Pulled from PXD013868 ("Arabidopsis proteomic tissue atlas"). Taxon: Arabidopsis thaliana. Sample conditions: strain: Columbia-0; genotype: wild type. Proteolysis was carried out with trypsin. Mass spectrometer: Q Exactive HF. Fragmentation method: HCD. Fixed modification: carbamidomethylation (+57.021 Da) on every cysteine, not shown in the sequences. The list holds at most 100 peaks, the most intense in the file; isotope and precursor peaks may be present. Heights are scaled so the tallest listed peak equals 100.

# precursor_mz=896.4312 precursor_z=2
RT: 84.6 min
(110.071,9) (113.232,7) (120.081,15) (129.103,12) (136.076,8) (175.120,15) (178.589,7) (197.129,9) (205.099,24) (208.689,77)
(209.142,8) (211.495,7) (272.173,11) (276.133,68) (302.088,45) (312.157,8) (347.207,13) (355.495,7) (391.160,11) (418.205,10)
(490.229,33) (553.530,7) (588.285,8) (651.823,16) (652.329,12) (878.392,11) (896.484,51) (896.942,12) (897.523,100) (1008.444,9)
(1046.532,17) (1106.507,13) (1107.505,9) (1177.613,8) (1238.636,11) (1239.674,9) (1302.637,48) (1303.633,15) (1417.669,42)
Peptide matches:
* FGAVDPVVEM[Oxidation]VVDNER (prob. 99%)
Monoisotopic mass: 1790.8509 Da | Precursor mass error: -1.7 ppm | Intensity explained: 45% | Cleavages seen: 8 of 15 | Observed mass: 1790.848 Da
Fragment matches: 175.120 (y1), 418.205 (y3), 878.392 (y7), 1106.507 (y9), 1302.637 (y11), 651.823 (y11^2), 1417.669 (y12), 205.099 (b2), 276.133 (b3), 490.229 (b5), 1238.636 (y11-CH4SO), 197.129 (int(PV)), 312.157 (int(VDP)), 120.081 (immonium F), 652.329 (y11^2+i), 1107.505 (y9+i), 1303.633 (y11+i)